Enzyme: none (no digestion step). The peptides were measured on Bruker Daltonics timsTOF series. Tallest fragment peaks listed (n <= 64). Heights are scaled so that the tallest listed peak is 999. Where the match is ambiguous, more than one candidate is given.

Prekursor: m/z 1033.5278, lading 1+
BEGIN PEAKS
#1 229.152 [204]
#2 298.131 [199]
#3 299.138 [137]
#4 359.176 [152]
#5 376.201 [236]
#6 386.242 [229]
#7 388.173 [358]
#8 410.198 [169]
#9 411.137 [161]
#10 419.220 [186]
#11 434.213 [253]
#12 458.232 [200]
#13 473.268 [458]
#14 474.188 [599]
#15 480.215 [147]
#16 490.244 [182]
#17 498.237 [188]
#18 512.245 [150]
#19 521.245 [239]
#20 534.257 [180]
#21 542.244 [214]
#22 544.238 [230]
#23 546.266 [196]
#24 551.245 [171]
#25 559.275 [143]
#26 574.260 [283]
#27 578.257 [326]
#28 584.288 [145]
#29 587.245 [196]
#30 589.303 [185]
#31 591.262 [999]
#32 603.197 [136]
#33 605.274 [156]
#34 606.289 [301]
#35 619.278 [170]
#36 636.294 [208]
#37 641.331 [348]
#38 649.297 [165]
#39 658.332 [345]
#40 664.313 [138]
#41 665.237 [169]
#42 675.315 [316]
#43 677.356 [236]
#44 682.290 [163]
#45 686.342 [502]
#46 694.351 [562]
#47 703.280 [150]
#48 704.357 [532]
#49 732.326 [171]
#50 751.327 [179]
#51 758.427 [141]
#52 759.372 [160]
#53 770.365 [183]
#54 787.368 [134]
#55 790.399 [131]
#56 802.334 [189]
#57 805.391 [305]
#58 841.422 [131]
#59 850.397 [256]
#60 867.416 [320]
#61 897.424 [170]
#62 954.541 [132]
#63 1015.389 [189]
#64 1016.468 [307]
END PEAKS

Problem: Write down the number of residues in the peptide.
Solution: 9 residues long.

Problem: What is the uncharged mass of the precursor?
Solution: First m/z − 1.00728, then × 1: 1032.521 Da.

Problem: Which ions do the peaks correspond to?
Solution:
229.15: y2
473.27: y4
376.20: b3
658.33: b6
805.39: b7
584.29: y5-NH3
641.33: y6-NH3
544.24: b5-NH3
787.37: b7-H2O

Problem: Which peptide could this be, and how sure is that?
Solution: FEVGQPFPL
Chance of being right: 0.90
Competing matches: nothing close

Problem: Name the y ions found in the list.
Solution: y2 and y4.

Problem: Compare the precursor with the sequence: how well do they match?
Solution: Compared with the calculated m/z (1033.5353), the error amounts to -7.3 ppm.

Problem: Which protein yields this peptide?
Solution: Probable ATP-dependent RNA helicase DDX60 (DDX60, Q8IY21), residues 422 to 430.